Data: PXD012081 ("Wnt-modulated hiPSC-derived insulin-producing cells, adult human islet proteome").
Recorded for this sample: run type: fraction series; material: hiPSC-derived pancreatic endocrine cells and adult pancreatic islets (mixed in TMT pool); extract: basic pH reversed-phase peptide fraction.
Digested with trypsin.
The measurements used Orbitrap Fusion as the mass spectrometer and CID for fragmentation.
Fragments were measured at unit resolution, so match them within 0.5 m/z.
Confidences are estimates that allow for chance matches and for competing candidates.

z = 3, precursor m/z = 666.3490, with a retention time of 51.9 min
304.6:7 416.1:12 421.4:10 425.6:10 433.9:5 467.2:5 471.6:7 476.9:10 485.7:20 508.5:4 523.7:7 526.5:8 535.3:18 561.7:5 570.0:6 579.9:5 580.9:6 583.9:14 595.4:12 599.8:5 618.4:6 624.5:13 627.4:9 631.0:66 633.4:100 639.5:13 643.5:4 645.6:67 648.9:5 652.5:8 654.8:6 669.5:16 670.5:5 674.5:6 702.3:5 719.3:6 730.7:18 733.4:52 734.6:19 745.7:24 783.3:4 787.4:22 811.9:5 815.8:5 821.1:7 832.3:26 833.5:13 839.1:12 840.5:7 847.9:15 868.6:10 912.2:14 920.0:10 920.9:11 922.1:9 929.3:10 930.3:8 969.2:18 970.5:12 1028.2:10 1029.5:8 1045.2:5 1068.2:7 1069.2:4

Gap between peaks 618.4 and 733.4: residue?
Gap 115.0: aspartate (D), residue mass 115.0.

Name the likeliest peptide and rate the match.
(tmt)-IAGM(ox)DPVVHSALQEER (0.99)

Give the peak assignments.
  485.7 y8 2+
  618.4 b4
  674.5 y5
  733.4 b5
  832.3 y7
  847.9 b14 2+
  912.2 b15 2+
  929.3 b7

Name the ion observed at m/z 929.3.
The peak at m/z 929.3 belongs to b7, i.e. the first 7 residues (IAGMDPV), charge 1+.

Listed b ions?
b4, b5, b7, b14 and b15.

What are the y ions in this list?
y5, y7 and y8.

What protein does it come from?
4'-phosphopantetheine phosphatase (PANK4, Q9NVE7), residues 672 to 687.